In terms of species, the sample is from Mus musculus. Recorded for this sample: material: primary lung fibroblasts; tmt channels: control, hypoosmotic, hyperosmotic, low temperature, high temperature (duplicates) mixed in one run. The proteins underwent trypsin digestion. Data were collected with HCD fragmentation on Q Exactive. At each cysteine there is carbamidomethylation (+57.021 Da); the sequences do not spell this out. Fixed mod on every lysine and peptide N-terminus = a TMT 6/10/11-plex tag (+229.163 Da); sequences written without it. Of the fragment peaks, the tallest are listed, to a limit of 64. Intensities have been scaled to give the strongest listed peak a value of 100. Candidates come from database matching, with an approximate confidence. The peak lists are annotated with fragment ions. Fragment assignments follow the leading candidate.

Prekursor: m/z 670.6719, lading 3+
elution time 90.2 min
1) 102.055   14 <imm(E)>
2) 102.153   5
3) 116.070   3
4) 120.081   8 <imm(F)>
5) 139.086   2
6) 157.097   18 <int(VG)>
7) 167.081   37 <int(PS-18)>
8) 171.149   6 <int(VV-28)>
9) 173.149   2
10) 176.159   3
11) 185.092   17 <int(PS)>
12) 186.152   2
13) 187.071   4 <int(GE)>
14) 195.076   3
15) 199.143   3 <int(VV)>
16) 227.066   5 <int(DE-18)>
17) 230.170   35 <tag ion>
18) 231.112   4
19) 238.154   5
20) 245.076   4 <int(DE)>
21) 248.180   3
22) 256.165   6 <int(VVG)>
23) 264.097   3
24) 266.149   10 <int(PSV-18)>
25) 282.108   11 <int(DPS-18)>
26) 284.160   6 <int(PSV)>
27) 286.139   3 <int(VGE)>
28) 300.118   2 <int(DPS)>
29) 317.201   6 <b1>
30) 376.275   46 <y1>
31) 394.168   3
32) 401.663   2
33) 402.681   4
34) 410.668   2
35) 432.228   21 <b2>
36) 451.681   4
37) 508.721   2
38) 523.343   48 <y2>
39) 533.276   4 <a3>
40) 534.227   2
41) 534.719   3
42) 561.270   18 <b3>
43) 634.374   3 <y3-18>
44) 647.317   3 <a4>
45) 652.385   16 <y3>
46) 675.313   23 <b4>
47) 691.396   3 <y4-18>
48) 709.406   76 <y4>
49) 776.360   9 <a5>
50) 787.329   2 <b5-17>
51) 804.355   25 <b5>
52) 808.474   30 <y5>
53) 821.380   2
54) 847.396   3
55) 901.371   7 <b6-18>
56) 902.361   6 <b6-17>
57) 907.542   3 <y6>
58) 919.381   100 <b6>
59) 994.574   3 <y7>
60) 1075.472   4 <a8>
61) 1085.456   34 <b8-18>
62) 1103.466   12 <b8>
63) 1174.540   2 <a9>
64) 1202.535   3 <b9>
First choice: SDENEDPSVVGEFK
Match confidence: 0.99
Chemical formula: C81[13C]8H138N18[15N]2O32; Mass error: -2.8 ppm; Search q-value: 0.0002; Protein's organism: Mus musculus